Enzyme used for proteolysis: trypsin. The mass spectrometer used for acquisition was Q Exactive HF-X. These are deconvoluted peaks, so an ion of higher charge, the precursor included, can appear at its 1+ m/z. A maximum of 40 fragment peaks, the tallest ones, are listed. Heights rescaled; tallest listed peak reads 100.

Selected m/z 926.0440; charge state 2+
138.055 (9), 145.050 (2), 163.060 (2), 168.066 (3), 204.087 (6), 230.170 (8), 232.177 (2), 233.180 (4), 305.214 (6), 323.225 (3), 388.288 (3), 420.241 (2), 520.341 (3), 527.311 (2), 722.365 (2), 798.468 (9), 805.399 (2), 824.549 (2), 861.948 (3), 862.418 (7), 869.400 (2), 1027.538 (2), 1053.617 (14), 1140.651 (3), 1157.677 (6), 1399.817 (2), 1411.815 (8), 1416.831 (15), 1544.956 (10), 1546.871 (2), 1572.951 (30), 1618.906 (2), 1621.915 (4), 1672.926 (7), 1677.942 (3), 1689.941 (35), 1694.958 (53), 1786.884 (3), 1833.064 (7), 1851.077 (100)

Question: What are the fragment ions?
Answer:
305.214	cleaved tag
527.311	b4^2
798.468	y4
824.549	b2
1027.538	y6
1053.617	b4
1140.651	b5
1544.956	a6
1572.951	b6
1851.077	prec

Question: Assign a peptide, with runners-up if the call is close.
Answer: [TMTpro]-SK[TMTpro]NDSK[TMTpro]PY
Probability: 0.98

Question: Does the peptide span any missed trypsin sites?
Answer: 1 (after K2).

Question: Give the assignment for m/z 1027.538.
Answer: What appears at m/z 1027.538 is y6, namely the last 6 residues (NDSKPY), charge 1+.

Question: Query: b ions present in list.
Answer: b2, b4, b5 and b6.

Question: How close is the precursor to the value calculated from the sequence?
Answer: Using the theoretical m/z of 926.0433, one obtains an error of +0.8 ppm.